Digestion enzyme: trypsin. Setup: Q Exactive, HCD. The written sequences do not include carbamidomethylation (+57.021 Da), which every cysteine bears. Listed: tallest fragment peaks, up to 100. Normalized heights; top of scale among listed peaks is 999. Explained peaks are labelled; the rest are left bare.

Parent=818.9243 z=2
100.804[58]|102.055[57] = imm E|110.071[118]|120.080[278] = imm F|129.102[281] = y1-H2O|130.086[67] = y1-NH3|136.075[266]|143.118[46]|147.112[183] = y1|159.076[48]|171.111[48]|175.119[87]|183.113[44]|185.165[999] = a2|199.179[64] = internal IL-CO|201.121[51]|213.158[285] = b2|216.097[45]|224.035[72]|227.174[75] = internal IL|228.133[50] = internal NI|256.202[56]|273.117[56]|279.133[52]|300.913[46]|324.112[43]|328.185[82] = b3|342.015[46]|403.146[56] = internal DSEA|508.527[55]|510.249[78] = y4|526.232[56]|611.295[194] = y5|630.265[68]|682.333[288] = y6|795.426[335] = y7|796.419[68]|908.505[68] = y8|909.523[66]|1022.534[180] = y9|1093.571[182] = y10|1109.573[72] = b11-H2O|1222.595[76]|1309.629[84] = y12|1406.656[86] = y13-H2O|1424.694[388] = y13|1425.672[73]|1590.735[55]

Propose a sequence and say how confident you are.
VIDSEANILATSFEK [0.99]

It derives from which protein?
C2H2-type zinc finger-containing protein (gxcT, Q55DL8, Dictyostelium discoideum), residues 1190 to 1204.

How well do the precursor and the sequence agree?
The m/z calculates to 818.9251, so the error is -0.9 ppm.